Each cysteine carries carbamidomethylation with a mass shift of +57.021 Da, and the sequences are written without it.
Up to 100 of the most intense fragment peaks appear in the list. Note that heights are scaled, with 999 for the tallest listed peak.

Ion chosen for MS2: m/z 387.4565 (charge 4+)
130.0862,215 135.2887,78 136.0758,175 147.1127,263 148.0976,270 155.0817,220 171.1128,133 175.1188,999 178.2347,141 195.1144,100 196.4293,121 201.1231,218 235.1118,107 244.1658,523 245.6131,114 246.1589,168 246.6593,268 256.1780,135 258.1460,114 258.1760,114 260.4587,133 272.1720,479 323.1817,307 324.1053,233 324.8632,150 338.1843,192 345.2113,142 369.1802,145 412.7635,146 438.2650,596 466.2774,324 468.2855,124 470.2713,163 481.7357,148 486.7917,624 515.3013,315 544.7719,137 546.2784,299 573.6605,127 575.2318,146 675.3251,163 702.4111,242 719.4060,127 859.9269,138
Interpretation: RS(ph)PPGPGVPRPPPR
Confidence: 99%
Other candidates: none
PTMs: phosphorylation on S2 | Formula: C65H108N23O19P | Precursor mass error: +2.5 ppm | Share of listed intensity explained: 47% | Backbone bonds with an ion: 7 of 13 | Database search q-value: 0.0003 | Neutral mass: 1545.797 Da | Order not shown by the fragments: R1-S2, G7-R10
Peak identities: 175.1188 is y1, 272.1720 is y2, 466.2774 is y4, 438.2650 is y8++, 486.7917 is y9++, 324.8632 is y9+++, 515.3013 is y10++, 324.1053 is b2, 575.2318 is b5, 702.4111 is y6-NH3, 323.1817 is b3-H3PO4, 155.0817 is internal-PG, 195.1144 is internal-PP

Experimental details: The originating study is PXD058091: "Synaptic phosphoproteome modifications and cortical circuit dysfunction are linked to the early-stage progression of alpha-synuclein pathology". Source species: Mus musculus. Sample details: strain: C57; material: sensorimotor cortex homogenate; treatment: alpha-synuclein preformed fibrils; time: 3 months post-injection; extract: phosphopeptide enrichment (PolyMAC). The enzyme used for digestion was trypsin. Mass spectrometer Orbitrap Fusion Lumos, fragmentation HCD.